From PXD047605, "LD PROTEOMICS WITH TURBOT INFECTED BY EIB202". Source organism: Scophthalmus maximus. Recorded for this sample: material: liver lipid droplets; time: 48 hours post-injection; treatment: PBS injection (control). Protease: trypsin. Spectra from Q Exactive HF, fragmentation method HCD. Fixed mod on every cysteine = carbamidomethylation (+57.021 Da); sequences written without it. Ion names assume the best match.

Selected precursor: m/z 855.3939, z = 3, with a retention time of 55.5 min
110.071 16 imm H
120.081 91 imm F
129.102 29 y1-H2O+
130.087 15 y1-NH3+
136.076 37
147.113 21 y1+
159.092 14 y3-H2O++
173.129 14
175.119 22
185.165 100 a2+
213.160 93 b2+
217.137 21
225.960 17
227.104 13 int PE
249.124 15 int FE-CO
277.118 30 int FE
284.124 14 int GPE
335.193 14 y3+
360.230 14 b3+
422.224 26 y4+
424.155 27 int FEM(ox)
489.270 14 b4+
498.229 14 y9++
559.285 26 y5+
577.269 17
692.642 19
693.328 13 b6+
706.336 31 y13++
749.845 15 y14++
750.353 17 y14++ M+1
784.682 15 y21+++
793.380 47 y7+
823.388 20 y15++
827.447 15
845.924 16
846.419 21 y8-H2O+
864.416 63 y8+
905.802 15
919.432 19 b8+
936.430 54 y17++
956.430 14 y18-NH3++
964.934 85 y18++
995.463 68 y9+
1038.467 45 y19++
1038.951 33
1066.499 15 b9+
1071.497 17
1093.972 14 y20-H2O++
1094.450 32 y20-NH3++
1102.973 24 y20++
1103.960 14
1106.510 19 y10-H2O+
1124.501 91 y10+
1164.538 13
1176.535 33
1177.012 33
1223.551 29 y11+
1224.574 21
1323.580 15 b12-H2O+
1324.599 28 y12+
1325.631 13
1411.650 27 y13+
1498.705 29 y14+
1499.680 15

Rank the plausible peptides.
VLFEM(ox)GPEFSSTVEMASFHSTSK (99%)